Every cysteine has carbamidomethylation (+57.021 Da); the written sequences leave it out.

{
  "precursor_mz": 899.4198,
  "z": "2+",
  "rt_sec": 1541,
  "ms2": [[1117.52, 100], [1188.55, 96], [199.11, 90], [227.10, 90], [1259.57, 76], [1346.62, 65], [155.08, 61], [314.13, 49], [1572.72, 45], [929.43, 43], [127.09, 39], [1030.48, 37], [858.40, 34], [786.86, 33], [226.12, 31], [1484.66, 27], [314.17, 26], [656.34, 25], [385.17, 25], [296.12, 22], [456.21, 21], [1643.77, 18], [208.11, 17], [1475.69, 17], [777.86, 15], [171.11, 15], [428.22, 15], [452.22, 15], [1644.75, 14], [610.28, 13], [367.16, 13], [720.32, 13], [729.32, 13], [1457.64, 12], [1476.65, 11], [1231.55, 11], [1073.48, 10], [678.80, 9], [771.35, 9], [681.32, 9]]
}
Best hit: GPAPESAASTASDRGEPTP, 99%
Modified residues: none
Formula: C73H116N22O31
Mass error: +4.1 ppm
Bonds covered: 11 of 18
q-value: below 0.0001
Measured neutral mass: 1796.825 Da
Explained peaks:
y11: 1117.52
y12: 1188.55
y2-H2O: 199.11
internal-PE: 227.10
y13: 1259.57
y14: 1346.62
b2: 155.08
internal-PES: 314.13
y16: 1572.72
y9: 929.43
a2: 127.09
y10: 1030.48
y8: 858.40
y16^2: 786.86
b3: 226.12
b16: 1484.66
y3: 314.17
y6: 656.34
internal-APES: 385.17
internal-PES-H2O: 296.12
internal-PESAA: 456.21
b3-H2O: 208.11
y16-H2O^2: 777.86
b5: 452.22
b7: 610.28
y15-H2O^2: 729.32
y15-H2O: 1457.64
b8: 681.32

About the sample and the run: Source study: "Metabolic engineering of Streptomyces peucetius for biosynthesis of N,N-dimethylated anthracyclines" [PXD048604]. Sample species: Streptomyces peucetius subsp. caesius. Protease for the digest: trypsin. Which instrument and fragmentation? Q Exactive HF and HCD.